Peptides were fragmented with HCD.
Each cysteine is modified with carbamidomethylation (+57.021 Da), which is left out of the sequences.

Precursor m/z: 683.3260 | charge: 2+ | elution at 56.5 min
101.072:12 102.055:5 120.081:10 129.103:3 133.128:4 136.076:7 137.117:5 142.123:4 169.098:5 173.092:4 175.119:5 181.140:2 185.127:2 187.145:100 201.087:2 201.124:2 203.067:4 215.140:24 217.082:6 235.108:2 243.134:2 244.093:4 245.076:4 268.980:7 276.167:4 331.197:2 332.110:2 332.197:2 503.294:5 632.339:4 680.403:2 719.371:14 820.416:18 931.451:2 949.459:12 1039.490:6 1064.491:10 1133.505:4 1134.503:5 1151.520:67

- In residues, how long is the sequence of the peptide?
  Number of residues: 12.

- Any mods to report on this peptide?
  None to report.

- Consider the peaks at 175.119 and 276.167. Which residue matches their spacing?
  The peaks are 101.048 apart, matching threonine (T) with residue mass 101.048.

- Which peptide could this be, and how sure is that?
  TISDETSEQVTR, confident, 99%

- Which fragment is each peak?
  101.072 (Imm-Q) | 102.055 (Imm-E) | 175.119 (y1) | 187.145 (a2) | 201.124 (IS internal) | 203.067 (SD internal) | 215.140 (b2) | 217.082 (SE internal) | 245.076 (DE internal) | 276.167 (y2) | 332.110 (SDE internal) | 503.294 (y4) | 632.339 (y5) | 719.371 (y6) | 820.416 (y7) | 931.451 (y8-H2O) | 949.459 (y8) | 1064.491 (y9) | 1133.505 (y10-H2O) | 1134.503 (y10-NH3) | 1151.520 (y10)

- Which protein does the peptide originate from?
  GA-binding protein alpha chain (GABPA, Q06546), residues 154 to 165.

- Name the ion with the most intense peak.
  You are looking at a2 at m/z 187.145, which corresponds to the first 2 residues (TI), charge 1+, minus CO.